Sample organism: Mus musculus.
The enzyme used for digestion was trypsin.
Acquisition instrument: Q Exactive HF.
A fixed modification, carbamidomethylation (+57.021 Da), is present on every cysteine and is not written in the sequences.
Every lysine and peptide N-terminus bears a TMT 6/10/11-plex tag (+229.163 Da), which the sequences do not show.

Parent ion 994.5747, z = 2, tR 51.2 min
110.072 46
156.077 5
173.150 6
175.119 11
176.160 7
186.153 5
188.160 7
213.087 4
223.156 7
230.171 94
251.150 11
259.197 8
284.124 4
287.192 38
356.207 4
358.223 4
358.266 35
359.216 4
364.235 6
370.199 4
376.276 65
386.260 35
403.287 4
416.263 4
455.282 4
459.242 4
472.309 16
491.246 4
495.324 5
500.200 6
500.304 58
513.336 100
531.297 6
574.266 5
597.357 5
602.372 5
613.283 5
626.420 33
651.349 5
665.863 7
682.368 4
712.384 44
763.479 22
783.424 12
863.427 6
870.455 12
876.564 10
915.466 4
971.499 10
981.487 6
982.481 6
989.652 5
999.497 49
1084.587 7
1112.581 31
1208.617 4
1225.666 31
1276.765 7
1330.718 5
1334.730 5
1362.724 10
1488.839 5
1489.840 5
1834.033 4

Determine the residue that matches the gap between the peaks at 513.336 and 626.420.
The two peaks differ by 113.084; this matches leucine or isoleucine (L/I), residue mass 113.084.

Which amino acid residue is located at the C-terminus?
Lysine, K.

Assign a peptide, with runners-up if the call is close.
GVNPDASEILHIHK [near certain, 99%]

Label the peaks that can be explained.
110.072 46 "immonium H"
156.077 5 "unknown"
173.150 6 "unknown"
175.119 11 "unknown"
176.160 7 "unknown"
186.153 5 "unknown"
188.160 7 "unknown"
213.087 4 "internal PD"
223.156 7 "internal LH-28"
230.171 94 "whole tag"
251.150 11 "internal LH"
259.197 8 "a(1)"
284.124 4 "internal PDA"
287.192 38 "b(1)"
356.207 4 "unknown"
358.223 4 "unknown"
358.266 35 "a(2)"
359.216 4 "unknown"
364.235 6 "internal ILH"
370.199 4 "unknown"
376.276 65 "y(1)"
386.260 35 "b(2)"
403.287 4 "unknown"
416.263 4 "unknown"
455.282 4 "unknown"
459.242 4 "unknown"
472.309 16 "a(3)"
491.246 4 "unknown"
495.324 5 "y(2)-18"
500.200 6 "internal PDASE"
500.304 58 "b(3)"
513.336 100 "y(2)"
531.297 6 "unknown"
574.266 5 "unknown"
597.357 5 "b(4)"
602.372 5 "unknown"
613.283 5 "internal PDASEI"
626.420 33 "y(3)"
651.349 5 "unknown"
665.863 7 "unknown"
682.368 4 "unknown"
712.384 44 "b(5)"
763.479 22 "y(4)"
783.424 12 "b(6)"
863.427 6 "unknown"
870.455 12 "b(7)"
876.564 10 "y(5)"
915.466 4 "unknown"
971.499 10 "a(8)"
981.487 6 "b(8)-18"
982.481 6 "unknown"
989.652 5 "y(6)"
999.497 49 "b(8)"
1084.587 7 "a(9)"
1112.581 31 "b(9)"
1208.617 4 "unknown"
1225.666 31 "b(10)"
1276.765 7 "y(9)"
1330.718 5 "unknown"
1334.730 5 "a(11)"
1362.724 10 "b(11)"
1488.839 5 "y(11)"
1489.840 5 "y(11)+i"
1834.033 4 "unknown"

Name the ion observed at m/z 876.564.
m/z 876.564 is y(5): the last 5 residues (LHIHK), charge 1+.